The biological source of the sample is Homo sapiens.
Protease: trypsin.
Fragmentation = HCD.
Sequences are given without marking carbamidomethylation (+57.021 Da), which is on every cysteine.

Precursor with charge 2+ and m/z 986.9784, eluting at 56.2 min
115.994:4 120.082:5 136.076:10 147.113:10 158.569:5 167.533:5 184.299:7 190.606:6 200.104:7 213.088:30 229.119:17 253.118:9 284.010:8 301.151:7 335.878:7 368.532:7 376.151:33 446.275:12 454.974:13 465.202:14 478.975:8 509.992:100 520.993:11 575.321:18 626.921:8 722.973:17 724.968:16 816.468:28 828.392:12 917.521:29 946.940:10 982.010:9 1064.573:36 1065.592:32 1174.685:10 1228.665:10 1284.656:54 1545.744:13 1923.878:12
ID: LDAQNM[+15.9949]GYFTLQEWLK
Estimated probability: 99%
Formula: C90H133N21O27S | Explained intensity: 38% | Backbone bonds with an ion: 9 of 15 | Protein: DCN1-like protein 4 (DCUN1D4, Q92564) | Species: Homo sapiens | Precursor neutral mass: 1971.942 Da | Order not shown by the fragments: L1-D2, A3-Q4, N5-M6, G7-Y8, L11-Q12, W14-L15
Annotation:
120.082,imm. F
136.076,imm. Y
147.113,y1
229.119,b2
446.275,y3
575.321,y4
816.468,y6
828.392,y13-H2O++
917.521,y7
1064.573,y8
1284.656,y10
1545.744,y12